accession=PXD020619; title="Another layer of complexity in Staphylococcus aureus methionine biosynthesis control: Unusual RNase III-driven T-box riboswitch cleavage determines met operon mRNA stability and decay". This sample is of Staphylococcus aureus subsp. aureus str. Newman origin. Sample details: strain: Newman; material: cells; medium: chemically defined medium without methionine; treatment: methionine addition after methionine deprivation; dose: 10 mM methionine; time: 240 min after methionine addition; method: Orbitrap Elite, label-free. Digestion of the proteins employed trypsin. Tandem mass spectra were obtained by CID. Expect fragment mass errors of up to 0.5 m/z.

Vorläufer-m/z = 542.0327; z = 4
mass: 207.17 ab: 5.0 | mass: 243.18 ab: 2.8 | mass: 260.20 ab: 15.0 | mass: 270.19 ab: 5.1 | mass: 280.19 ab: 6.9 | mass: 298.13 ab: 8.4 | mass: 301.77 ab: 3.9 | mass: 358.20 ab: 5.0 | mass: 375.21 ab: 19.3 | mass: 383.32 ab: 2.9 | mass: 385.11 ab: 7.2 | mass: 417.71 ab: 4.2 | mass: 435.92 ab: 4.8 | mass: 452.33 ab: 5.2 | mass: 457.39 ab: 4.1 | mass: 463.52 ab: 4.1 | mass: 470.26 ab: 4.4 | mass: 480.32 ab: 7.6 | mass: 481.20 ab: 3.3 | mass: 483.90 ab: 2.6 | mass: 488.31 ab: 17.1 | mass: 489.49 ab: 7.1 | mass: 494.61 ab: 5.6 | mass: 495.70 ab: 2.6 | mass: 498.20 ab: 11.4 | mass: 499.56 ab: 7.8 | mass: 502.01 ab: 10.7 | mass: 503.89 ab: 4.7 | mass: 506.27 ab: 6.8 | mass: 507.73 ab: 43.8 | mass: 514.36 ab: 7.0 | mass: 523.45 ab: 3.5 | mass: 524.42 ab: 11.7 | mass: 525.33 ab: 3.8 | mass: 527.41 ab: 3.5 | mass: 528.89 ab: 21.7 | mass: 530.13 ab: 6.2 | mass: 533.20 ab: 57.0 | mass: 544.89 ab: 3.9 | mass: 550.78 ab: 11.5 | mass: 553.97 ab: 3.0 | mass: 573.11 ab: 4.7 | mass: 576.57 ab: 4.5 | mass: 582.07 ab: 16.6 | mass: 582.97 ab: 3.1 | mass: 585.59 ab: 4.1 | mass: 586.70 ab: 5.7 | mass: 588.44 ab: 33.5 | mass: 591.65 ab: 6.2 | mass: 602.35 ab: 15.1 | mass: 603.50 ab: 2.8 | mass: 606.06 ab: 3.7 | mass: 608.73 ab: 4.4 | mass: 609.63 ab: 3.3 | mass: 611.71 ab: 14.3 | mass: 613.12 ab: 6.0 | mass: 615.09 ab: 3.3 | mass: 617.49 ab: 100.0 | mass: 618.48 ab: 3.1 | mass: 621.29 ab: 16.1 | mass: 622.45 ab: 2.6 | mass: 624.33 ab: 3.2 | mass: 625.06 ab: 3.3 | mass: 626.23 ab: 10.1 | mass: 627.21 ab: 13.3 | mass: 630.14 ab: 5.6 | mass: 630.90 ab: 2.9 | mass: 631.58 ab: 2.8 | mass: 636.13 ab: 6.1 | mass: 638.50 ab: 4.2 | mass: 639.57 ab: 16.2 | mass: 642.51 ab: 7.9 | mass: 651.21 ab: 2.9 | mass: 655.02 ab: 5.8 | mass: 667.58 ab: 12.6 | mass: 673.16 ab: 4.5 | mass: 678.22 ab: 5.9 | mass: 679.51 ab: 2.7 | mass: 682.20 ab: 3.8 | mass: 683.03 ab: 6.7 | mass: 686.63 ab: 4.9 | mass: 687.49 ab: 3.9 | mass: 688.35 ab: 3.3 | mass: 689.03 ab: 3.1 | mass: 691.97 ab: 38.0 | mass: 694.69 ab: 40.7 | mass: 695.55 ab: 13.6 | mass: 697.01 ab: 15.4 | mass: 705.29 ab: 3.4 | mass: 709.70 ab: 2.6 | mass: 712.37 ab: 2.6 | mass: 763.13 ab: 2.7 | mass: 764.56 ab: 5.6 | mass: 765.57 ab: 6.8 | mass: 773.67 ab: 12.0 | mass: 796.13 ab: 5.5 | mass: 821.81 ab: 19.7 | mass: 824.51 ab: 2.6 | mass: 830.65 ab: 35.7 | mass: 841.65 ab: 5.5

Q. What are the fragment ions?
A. 260.20 [y2] | 298.13 [b2-H2O] | 375.21 [y3] | 488.31 [y4] | 489.49 [y4 isotope] | 498.20 [b4-H2O] | 507.73 [y13 3+] | 550.78 [y14 3+] | 582.07 [y10 2+] | 588.44 [y15 3+] | 602.35 [y5] | 603.50 [y5 isotope] | 617.49 [y16 3+] | 627.21 [b5-H2O] | 639.57 [y11 2+] | 691.97 [b12-H2O 2+] | 697.01 [y12 2+] | 830.65 [b14-H2O 2+]

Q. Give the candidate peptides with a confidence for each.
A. EWSLEKDDGKLVYNIDLK (almost certain, 99%)

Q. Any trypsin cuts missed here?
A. 2: after K6 and K10.

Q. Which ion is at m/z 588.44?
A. The peak at m/z 588.44 is the ion y15 3+, which here means the last 15 residues (LEKDDGKLVYNIDLK), charge 3+.

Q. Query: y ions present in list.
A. y2, y3, y4, y5, y10, y11, y12, y13, y14, y15 and y16.

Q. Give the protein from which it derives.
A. Uncharacterized protein (NWMN_0364, A0A0H3K685), residues 149 to 166.